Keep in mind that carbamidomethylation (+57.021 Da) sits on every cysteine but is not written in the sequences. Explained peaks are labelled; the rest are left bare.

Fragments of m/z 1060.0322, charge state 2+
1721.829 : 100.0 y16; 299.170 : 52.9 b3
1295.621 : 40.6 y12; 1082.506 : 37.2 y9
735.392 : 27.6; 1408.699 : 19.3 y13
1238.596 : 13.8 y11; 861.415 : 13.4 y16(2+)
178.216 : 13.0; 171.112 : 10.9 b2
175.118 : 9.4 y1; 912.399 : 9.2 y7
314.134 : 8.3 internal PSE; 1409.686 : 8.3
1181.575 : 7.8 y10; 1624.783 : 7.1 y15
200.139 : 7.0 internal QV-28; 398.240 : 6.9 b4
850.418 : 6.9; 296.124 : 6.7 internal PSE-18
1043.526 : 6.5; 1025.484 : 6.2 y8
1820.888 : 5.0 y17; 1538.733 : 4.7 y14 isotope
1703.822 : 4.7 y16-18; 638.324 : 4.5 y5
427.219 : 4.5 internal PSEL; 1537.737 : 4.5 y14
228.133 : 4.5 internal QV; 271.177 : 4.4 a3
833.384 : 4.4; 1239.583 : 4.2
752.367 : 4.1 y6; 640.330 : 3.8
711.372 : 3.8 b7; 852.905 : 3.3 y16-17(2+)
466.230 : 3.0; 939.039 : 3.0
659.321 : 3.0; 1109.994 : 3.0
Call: GLQVPSELGGVGLCNTQYAR, probability 0.99
PTMs: only the fixed ones
Formula: C90H147N27O30S
Bonds covered: 15 of 19
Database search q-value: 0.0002
Species: Homo sapiens
Neutral mass: 2118.050 Da
Specificity: one end was not made by the enzyme

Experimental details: The sample under study is from Homo sapiens. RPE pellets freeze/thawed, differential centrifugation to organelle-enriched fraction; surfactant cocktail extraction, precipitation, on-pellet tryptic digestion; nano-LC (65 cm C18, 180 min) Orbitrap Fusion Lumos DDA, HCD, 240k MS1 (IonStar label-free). Recorded for this sample: material: retinal pigment epithelium, organelle-enriched fraction; clinical group: no AMD (Minnesota Grading System stage 1). The protease used was trypsin. The measurements were made on Orbitrap Fusion Lumos.